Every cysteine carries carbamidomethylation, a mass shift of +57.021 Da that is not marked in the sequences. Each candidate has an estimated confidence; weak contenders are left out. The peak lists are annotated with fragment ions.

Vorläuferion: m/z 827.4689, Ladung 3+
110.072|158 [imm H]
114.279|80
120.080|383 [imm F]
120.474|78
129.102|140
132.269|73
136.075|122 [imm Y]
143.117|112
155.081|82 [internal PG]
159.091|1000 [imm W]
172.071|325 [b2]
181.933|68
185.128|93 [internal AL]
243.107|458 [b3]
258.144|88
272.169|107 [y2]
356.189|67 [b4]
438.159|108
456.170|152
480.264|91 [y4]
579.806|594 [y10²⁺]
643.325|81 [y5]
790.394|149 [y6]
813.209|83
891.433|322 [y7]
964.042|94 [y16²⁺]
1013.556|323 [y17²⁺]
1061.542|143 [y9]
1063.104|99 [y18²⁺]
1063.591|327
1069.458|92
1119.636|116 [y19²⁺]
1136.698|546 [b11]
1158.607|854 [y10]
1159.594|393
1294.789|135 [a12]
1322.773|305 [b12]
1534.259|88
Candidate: GNALVVLRSLLWPGLTFYHAPR
ID confidence: 99%
Also possible: n/a
Elemental formula: C118H182N32O27; Bonds covered: 13 of 21; Protein: Radial spoke head protein 9 homolog (RSPH9, Q9H1X1); Position in protein: 233-254; Taxon: Homo sapiens; Neutral mass: 2479.385 Da

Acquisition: Organism(s): Homo sapiens. Sample conditions: material: ejaculated spermatozoa. The digest was prepared with trypsin. Fragmented by HCD.